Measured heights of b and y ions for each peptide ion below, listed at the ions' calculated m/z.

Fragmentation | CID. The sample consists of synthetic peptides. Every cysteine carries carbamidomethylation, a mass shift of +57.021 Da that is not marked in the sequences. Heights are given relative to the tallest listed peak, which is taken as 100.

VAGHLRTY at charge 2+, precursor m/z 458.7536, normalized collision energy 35
171.113 8 b2
182.081 8 y1
183.100 2 b4 2+
228.134 2 b3
276.661 2 y4 2+
283.129 5 y2
317.693 4 b6 2+
345.190 30 y5 2+
365.193 12 b4
368.217 21 b7 2+
373.701 100 y6 2+
409.219 70 y7 2+
439.230 17 y3
478.277 7 b5
552.314 33 y4
634.378 7 b6
689.373 7 y5
735.426 5 b7
746.394 29 y6
817.432 6 y7

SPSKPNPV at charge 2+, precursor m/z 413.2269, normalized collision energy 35
185.092 55 b2
200.613 1 b4 2+
215.139 71 y2
249.140 2 b5 2+
272.124 1 b3
321.184 3 y6 2+
354.687 78 b7 2+
369.711 88 y7 2+
400.219 16 b4
426.235 13 y4
554.330 15 y5
611.315 62 b6
641.362 100 y6
738.414 3 y7

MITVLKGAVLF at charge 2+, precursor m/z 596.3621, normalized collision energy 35
245.132 21 b2
279.170 33 y2
343.717 1 b6 2+
346.180 11 b3
374.242 1 y7 2+
378.239 11 y3
407.746 2 b8 2+
423.776 3 y8 2+
445.248 13 b4
449.276 4 y4
457.281 9 b9 2+
474.300 9 y9 2+
506.297 16 y5
513.823 58 b10 2+
530.842 10 y10 2+
558.332 33 b5
634.392 25 y6
686.427 17 b6
743.448 3 b7
747.476 36 y7
814.486 29 b8
846.545 17 y8
913.554 83 b9
947.592 100 y9
1026.638 51 b10
1060.677 5 y10

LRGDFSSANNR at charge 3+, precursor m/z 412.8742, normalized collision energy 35
237.625 15 y4 2+
281.141 85 y5 2+
289.162 8 y2
324.657 54 y6 2+
338.674 77 b6 2+
382.190 31 b7 2+
403.205 100 y3
417.709 15 b8 2+
474.242 69 y4
561.274 62 y5
562.266 15 y10 2+
589.309 23 b5
676.341 31 b6